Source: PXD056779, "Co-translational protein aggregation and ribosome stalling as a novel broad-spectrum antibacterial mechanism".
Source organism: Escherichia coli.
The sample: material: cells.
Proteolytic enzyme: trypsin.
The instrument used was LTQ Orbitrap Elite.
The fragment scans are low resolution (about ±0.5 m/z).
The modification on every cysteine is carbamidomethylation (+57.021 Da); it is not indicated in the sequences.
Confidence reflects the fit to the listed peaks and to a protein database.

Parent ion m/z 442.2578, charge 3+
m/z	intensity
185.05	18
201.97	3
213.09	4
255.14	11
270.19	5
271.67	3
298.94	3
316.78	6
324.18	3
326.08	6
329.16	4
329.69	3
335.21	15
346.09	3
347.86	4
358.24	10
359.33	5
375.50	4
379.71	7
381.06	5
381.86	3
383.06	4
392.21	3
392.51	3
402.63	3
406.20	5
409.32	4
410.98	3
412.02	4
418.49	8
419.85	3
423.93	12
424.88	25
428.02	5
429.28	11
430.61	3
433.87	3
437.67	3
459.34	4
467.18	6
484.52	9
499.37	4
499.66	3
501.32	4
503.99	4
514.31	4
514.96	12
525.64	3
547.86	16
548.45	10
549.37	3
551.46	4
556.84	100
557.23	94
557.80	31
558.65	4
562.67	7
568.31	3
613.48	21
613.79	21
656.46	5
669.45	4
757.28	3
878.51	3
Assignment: [-17.0265]-QVITNLLSNALR
P(correct): 45%
Other candidates: none of these (55%)
Neutral mass: 1323.752 Da
Peak assignments: 324.18 b3, 501.32 y9^2+